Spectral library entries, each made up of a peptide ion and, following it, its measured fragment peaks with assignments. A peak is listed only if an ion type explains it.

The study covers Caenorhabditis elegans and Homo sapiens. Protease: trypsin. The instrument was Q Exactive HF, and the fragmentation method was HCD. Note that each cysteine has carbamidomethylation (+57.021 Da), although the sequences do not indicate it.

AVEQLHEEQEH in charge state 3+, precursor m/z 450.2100
101.0713 7 Imm-Q
102.0556 11 Imm-E
110.0717 64 Imm-H
143.1180 100 a2
156.0768 69 y1
171.1129 41 b2
240.0985 15 internal EQ-H2O
251.1501 5 internal LH
258.1085 17 internal EQ
267.1088 14 y2-H2O
285.1190 5 y2
395.1655 3 y3-H2O
396.1509 7 y3-NH3
404.6646 16 y6^2+
413.1769 4 y3
461.2079 5 y7^2+
516.2292 4 y8-H2O^2+
516.7269 7 y8-NH3^2+
524.2084 8 y4-H2O
542.2177 4 y4
580.7523 12 y9-H2O^2+
589.7540 5 y9^2+
653.2524 11 y5-H2O
671.2637 13 y5
808.3240 17 y6
921.4017 4 y7
Chance of being right: 99%

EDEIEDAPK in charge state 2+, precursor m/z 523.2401
84.0451 34 Imm-E-H2O
84.0815 73 Imm-K-NH3
86.0971 100 Imm-L/I
88.0400 10 Imm-D
101.1079 15 Imm-K
102.0556 50 a1
129.1025 65 y1-H2O
130.0867 32 y1-NH3
147.1128 73 y1
217.0813 14 a2
226.1556 15 y2-H2O
227.0664 31 b2-H2O
244.1656 95 y2
245.0770 19 b2
315.2023 26 y3
356.1067 13 b3-H2O
430.2302 22 y4
541.2632 19 y5-H2O
559.2717 36 y5
672.3611 16 y6
Chance of being right: 99%

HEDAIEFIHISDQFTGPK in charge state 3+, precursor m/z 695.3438
147.1130 70 y1
226.1556 17 y2-H2O
239.1142 37 a2
244.1656 49 y2
249.0973 19 b2-H2O
267.1087 53 b2
301.1875 52 y3
316.1126 18 internal EDA
402.2349 35 y4
546.7582 27 b9^2+
565.2881 30 y10^2+
566.2548 37 b5
768.3564 20 b13^2+
775.3684 20 y7-NH3
792.3853 22 y7
814.3717 19 a7
842.3656 74 b7
879.4223 100 y8
955.4539 52 b8
992.5087 76 y9
1129.5652 51 y10
Chance of being right: 99%

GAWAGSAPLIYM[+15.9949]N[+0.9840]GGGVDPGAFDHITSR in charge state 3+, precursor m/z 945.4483
198.0877 6 internal AGS-H2O
211.1444 21 internal PL
216.0976 5 internal AGS
230.1296 6 y4-NH3^2+
258.1237 6 internal AW
262.1511 5 y2
282.1798 4 internal APL
297.1317 4 b3-H2O
315.1448 30 b3
324.2285 12 internal PLI
363.1995 13 y3
386.1818 9 b4
415.2097 4 a5
443.2038 4 b5
476.2820 8 y4
487.2955 3 internal PLIY
502.2475 4 y9^2+
512.2245 4 b6-H2O
530.2368 3 b6
550.7786 22 y10^2+
573.2777 3 a7
583.2612 7 b7-H2O
601.2718 4 b7
613.3431 35 y5
634.3260 3 internal PLIYM[+15.9949]
728.3701 7 y6
743.3604 4 y15^2+
749.3537 6 internal PLIYM[+15.9949]N[+0.9840]
875.4401 8 y7
955.9249 5 y18^2+
980.4702 3 y19-CH4SO^2+
1003.4918 7 y9
1012.4667 3 y19^2+
1082.5475 4 y10-H2O
1083.5253 3 y10-NH3
1085.5371 6 y21-CH4SO^2+
1100.5492 100 y10
1117.5271 8 y21^2+
1215.5801 11 y11
1371.6599 4 y13
1428.6838 5 y14
1485.7106 17 y15
1600.7344 9 y16
1683.7633 4 y17-CH4SO
1747.7633 3 y17
Chance of being right: 99%

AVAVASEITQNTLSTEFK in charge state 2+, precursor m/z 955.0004
143.1180 38 a2
147.1130 16 y1
171.1129 71 b2
173.1283 5 internal LS-CO
197.1285 13 internal IT-H2O
201.1235 6 internal LS
212.1036 5 internal TQ-H2O
215.1390 7 internal IT
217.0818 4 internal SE
230.1138 7 internal TQ
242.1500 100 b3
258.1444 5 internal VAS
270.1083 7 internal ASE-H2O
288.1179 7 internal ASE
294.1814 19 y2
311.1705 8 internal NTL-H2O
313.2238 19 a4
329.1816 5 internal NTL
341.2190 31 b4
412.2609 5 b5
423.2220 4 y3
524.2748 11 y4
593.2908 4 y5-H2O
610.3138 7 b7-H2O
611.3067 27 y5
628.3237 5 b7
724.3888 12 y6
825.4324 8 y7
939.4766 13 y8
1050.5074 7 y9-NH3
1067.5371 9 y9
1151.5687 5 y10-NH3
1168.5856 36 y10
1281.6665 17 y11
1410.7063 9 y12
1497.7450 18 y13
1551.7523 4 y14-NH3
1568.7853 17 y14
Chance of being right: 99%